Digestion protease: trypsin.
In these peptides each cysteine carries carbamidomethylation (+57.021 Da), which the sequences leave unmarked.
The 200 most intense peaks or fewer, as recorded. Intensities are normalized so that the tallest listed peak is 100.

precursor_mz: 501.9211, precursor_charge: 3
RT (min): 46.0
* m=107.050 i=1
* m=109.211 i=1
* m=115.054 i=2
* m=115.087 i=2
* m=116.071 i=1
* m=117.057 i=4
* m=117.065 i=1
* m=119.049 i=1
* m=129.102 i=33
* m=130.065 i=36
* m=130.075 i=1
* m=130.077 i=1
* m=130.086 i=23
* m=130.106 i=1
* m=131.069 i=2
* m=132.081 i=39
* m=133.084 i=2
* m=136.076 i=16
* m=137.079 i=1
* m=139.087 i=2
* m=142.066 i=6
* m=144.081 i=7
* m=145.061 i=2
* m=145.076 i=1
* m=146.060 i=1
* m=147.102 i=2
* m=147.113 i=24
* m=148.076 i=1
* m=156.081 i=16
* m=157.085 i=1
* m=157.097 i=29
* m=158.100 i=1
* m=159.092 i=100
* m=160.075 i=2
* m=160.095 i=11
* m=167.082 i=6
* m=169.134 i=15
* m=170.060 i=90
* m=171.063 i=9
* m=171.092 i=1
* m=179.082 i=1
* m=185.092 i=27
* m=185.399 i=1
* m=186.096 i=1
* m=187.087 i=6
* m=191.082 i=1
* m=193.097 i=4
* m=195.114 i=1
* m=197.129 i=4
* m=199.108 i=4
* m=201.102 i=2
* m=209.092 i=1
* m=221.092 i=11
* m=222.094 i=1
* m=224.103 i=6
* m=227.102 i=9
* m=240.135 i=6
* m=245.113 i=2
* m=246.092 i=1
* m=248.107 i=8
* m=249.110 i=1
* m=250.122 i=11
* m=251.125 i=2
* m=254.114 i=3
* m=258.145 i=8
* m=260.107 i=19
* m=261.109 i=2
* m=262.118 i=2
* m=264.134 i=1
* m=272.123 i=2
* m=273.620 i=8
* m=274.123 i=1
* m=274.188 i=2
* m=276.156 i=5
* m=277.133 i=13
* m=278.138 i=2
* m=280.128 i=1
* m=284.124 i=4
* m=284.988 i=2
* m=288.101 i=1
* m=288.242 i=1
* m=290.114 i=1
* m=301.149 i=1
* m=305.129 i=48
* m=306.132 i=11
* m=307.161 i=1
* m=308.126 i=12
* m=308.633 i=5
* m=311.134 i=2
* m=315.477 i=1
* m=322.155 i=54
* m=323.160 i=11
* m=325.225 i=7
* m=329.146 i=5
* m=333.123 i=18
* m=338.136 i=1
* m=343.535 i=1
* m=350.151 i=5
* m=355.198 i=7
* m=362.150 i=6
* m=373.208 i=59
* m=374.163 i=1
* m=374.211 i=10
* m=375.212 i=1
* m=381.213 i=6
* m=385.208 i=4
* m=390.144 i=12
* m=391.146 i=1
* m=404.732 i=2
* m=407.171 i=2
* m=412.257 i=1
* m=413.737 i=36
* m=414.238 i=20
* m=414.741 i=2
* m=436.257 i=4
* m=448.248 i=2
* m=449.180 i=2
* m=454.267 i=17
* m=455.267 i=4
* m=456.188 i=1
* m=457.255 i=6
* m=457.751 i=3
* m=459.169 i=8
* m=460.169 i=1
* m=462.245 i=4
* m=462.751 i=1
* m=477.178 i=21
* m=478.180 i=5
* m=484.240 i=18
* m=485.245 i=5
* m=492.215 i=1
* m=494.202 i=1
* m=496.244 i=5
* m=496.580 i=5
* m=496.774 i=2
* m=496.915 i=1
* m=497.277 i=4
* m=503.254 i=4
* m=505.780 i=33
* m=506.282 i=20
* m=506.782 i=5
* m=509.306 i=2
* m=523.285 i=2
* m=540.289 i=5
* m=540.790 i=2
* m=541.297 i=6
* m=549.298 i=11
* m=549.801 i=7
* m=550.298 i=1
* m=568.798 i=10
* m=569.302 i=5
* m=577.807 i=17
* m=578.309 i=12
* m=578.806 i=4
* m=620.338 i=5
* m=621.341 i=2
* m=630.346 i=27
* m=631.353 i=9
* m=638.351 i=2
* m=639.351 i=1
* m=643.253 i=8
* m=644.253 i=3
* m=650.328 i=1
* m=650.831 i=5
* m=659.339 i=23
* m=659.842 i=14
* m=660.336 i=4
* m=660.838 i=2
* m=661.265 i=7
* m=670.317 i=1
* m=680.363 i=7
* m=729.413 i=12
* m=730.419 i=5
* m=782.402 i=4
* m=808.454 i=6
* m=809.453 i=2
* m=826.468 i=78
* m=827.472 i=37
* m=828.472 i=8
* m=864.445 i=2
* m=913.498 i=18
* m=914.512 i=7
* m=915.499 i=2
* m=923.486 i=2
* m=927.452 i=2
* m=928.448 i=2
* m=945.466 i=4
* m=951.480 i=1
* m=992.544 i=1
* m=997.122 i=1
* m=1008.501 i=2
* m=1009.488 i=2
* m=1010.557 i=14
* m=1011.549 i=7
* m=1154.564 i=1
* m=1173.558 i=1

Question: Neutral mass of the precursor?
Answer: Computed: 1502.741 Da. Method: (m/z − 1.00728) × 3.

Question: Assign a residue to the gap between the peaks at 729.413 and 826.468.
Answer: The distance between the peaks is 97.055, which fits the residue mass of proline (P), 97.053.

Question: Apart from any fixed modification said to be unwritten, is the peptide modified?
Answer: Negative.

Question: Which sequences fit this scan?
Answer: WYGSPSPVKEPEK
Posterior probability: 99%

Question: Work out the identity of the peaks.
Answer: [(147.113, "y1"), (276.156, "y2"), (373.208, "y3"), (630.346, "y5"), (729.413, "y6"), (826.468, "y7"), (413.737, "y7(2+)"), (913.498, "y8"), (457.255, "y8(2+)"), (1010.557, "y9"), (505.780, "y9(2+)"), (549.298, "y10(2+)"), (577.807, "y11(2+)"), (659.339, "y12(2+)"), (350.151, "b2"), (407.171, "b3"), (494.202, "b4"), (129.102, "y1-18"), (130.086, "y1-17"), (258.145, "y2-18"), (355.198, "y3-18"), (484.240, "y4-18"), (307.161, "y5-17(2+)"), (808.454, "y7-18"), (404.732, "y7-18(2+)"), (448.248, "y8-18(2+)"), (992.544, "y9-18"), (496.774, "y9-18(2+)"), (540.289, "y10-18(2+)"), (568.798, "y11-18(2+)"), (650.328, "y12-18(2+)"), (650.831, "y12-17(2+)"), (670.317, "b12-18(2+)"), (322.155, "a2"), (496.244, "prec-17(3+)"), (117.065, "GS-28 internal"), (145.061, "GS internal"), (157.097, "SP-28 internal"), (167.082, "SP-18 internal"), (169.134, "PV-28 internal"), (185.092, "SP internal"), (193.097, "YG-28 internal"), (197.129, "PV internal"), (199.108, "EP-28 internal"), (209.092, "EP-18 internal"), (221.092, "YG internal"), (227.102, "EP internal"), (254.114, "SPS-18 internal"), (272.123, "SPS internal"), (290.114, "YGS-18 internal"), (308.126, "YGS internal"), (325.225, "PVK internal"), (329.146, "GSPS internal"), (381.213, "PSPV internal"), (412.257, "SPVK internal"), (454.267, "PVKE internal"), (509.306, "PSPVK internal"), (638.351, "PSPVKE internal"), (680.363, "PVKEPE internal"), (136.076, "Y immonium"), (159.092, "W immonium"), (137.079, "Y immonium isotope"), (158.100, "SP-28 internal isotope"), (160.095, "W immonium isotope"), (186.096, "SP internal isotope"), (222.094, "YG internal isotope"), (323.160, "a2 isotope"), (374.211, "y3 isotope"), (375.212, "y3 2nd isotope"), (414.238, "y7(2+) isotope"), (414.741, "y7(2+) 2nd isotope"), (455.267, "PVKE internal isotope"), (485.245, "y4-18 isotope"), (496.580, "prec-17(3+) isotope"), (496.915, "prec-17(3+) 2nd isotope"), (506.282, "y9(2+) isotope"), (506.782, "y9(2+) 2nd isotope"), (540.790, "y10-18(2+) isotope"), (549.801, "y10(2+) isotope"), (550.298, "y10(2+) 2nd isotope"), (569.302, "y11-18(2+) isotope"), (578.309, "y11(2+) isotope"), (578.806, "y11(2+) 2nd isotope"), (631.353, "y5 isotope"), (639.351, "PSPVKE internal isotope"), (659.842, "y12(2+) isotope"), (730.419, "y6 isotope"), (809.453, "y7-18 isotope"), (827.472, "y7 isotope"), (828.472, "y7 2nd isotope")]

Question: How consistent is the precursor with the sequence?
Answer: The m/z calculates to 501.9208, so the error is +0.6 ppm.